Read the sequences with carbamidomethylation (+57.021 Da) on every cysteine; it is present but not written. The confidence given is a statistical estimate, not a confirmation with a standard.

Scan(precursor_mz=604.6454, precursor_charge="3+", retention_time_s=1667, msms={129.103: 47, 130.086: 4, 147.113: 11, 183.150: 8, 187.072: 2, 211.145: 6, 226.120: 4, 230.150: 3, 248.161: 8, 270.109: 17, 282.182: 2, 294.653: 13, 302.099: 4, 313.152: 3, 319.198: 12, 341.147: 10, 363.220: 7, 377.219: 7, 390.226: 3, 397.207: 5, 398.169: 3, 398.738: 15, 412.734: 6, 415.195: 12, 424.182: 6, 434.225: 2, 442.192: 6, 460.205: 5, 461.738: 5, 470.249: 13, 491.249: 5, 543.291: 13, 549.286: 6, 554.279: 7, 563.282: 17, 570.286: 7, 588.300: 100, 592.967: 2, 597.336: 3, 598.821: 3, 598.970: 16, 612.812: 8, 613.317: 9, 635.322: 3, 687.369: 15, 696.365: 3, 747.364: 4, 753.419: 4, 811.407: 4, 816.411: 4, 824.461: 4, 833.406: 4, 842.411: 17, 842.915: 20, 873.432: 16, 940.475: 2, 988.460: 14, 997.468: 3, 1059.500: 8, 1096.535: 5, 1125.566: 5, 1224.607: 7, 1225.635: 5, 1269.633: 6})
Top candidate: KGGGDKPLADGEVPGDATK [near certain, 99%]
Mass error: +4.6 ppm
Protein's organism: Homo sapiens
Observed mass: 1810.914 Da
Explained peaks: {"129.103": "y1-H2O", "130.086": "y1-NH3", "147.113": "y1", "183.150": "internal-PL-CO", "187.072": "internal-AD", "211.145": "internal-PL", "226.120": "b3-NH3", "230.150": "y2-H2O", "248.161": "y2", "270.109": "internal-PGD", "282.182": "internal-PLA", "294.653": "y6++", "302.099": "internal-DGE", "319.198": "y3", "341.147": "internal-PGDA", "377.219": "b8++", "397.207": "internal-PLAD", "398.169": "b5-NH3", "412.734": "b9++", "415.195": "b5", "434.225": "y4", "442.192": "internal-PGDAT", "461.738": "b10-NH3++", "470.249": "b10++", "491.249": "y5", "543.291": "b6", "554.279": "b12-H2O++", "563.282": "b12++", "570.286": "y6-H2O", "588.300": "y6", "598.970": "parent-NH3+++", "612.812": "b13++", "613.317": "b13++ M+1", "635.322": "y13++", "687.369": "y7", "747.364": "b16++", "753.419": "b8", "816.411": "y8", "824.461": "b9", "833.406": "b18++", "842.411": "y18++", "842.915": "y18++ M+1", "873.432": "y9", "988.460": "y10", "1059.500": "y11", "1125.566": "b12", "1269.633": "y13"}

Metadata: The sample material stems from Homo sapiens. Peptides were fragmented with HCD.